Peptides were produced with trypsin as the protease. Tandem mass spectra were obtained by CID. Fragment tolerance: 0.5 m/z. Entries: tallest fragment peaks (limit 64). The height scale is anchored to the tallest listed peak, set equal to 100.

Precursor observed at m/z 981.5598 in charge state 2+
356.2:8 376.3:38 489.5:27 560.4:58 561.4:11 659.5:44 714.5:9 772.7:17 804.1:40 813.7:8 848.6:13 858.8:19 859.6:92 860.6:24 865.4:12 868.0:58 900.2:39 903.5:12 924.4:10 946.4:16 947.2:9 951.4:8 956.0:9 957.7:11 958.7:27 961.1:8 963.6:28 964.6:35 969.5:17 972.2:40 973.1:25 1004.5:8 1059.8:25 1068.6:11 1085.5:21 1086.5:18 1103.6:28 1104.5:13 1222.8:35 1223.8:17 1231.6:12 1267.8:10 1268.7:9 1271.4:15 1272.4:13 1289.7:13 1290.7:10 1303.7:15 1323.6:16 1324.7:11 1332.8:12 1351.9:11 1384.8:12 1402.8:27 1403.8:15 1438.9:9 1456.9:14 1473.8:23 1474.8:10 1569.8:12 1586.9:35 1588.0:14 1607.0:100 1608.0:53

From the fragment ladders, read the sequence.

The neutral mass calculated from the precursor m/z 981.5598 and charge 2+ is 1961.105 Da.

The y ions, taken from the C-terminus, build up from water plus a proton (19.018):
y1 376.3: +357.3 = K(+229.16)
y2 489.5: +113.2 = L/I
y3 560.4: +70.9 = A
y4 659.5: +99.1 = V
y5 772.7: +113.2 = L/I
y6 859.6: +86.9 = S
y7 958.7: +99.1 = V
y8 1059.8: +101.1 = T
y9 1222.8: +163.0 = Y
y10 1351.9: +129.1 = E
y11 1438.9: +87.0 = S
y13 1607.0: +168.1 = a gap, perhaps A + P
End of the y ladder to MH+: 355.1 = a gap, not read here

Take a proton (1.007) as the start and read the b series from the N-terminus:
b(n) 356.2: +355.2 = a gap, not read here
b(n) 903.5: +547.3 = a gap, not read here
b(n) 1004.5: +101.0 = T
b(n) 1103.6: +99.1 = V
b(n) 1303.7: +200.1 = a gap, perhaps A + E, or L/I + S, or T + V
b(n) 1402.8: +99.1 = V
b(n) 1473.8: +71.0 = A
b(n) 1586.9: +113.1 = L/I
How far from the last b ion to MH+ minus water? 357.2 = K(+229.16)

So far the sequence reads <355.2><168.1>SEYTVSLVALK(tmt), with masses in place of the unread parts. Each L may be isoleucine.

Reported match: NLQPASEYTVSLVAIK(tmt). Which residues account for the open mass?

Gap 355.2 -> NLQ (355.186)
Gap 168.1 -> PA (168.090)
The whole peptide comes to 1961.104 Da, against 1961.105 measured.

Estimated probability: 99%
Annotation:
mz,ion
356.2,b3
376.3,y1
489.5,y2
560.4,y3
561.4,y3 13C
659.5,y4
772.7,y5
804.1,y13²⁺
859.6,y6
860.6,y6 13C
868.0,y14²⁺
903.5,b8
958.7,y7
972.2,parent-H2O²⁺
1004.5,b9
1059.8,y8
1085.5,b10-H2O
1086.5,b10-H2O 13C
1103.6,b10
1104.5,b10 13C
1222.8,y9
1223.8,y9 13C
1303.7,b12
1351.9,y10
1384.8,b13-H2O
1402.8,b13
1403.8,b13 13C
1438.9,y11
1456.9,b14-NH3
1473.8,b14
1474.8,b14 13C
1569.8,b15-NH3
1586.9,b15
1588.0,b15 13C
1607.0,y13
1608.0,y13 13C